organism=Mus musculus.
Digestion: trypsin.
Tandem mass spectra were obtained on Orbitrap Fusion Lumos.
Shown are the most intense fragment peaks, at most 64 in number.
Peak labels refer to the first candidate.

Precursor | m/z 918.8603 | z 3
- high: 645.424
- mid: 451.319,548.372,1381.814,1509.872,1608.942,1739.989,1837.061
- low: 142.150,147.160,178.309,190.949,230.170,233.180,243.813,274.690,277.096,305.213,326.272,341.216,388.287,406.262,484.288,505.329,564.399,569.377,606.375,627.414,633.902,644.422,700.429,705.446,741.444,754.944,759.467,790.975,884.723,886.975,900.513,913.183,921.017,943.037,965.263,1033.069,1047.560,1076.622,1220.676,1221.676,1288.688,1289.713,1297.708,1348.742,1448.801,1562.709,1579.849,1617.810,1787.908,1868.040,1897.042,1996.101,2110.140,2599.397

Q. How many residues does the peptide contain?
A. The peptide has 16 residues.

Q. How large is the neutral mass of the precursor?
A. The expression (m/z − 1.00728) × 3 evaluates to 2753.559 Da.

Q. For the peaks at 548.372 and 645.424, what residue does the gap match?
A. The gap is 97.052, which matches proline (P), residue mass 97.053.

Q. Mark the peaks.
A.
m/z 451.319: y1 +K[TMTpro]
m/z 548.372: y2 +P
m/z 274.690: y2(2+)
m/z 645.424: y3 +P
m/z 759.467: y4 +N
m/z 1617.810: y11
m/z 406.262: b1 +[TMTpro]-T
m/z 505.329: b2 +V
m/z 606.375: b3 +T
m/z 705.446: b4 +V
m/z 569.377: b5(2+) +K[TMTpro]
m/z 633.902: b6(2+) +E
m/z 1381.814: b7 +D
m/z 1509.872: b8 +Q
m/z 1608.942: b9 +V
m/z 1739.989: b10 +M
m/z 1868.040: b11 +Q
m/z 1996.101: b12 +Q
m/z 2110.140: b13 +N
m/z 627.414: y3-18
m/z 913.183: p-17(3+)
m/z 305.213: cleaved tag

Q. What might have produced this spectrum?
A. [TMTpro]-TVTVK[TMTpro]EDQVMQQNPPK[TMTpro]
Conf.: very strong

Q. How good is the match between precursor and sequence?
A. Error in ppm: +0.8 (calculated m/z 918.8595).

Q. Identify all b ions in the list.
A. b1, b2, b3, b4, b5, b6, b7, b8, b9, b10, b11, b12 and b13.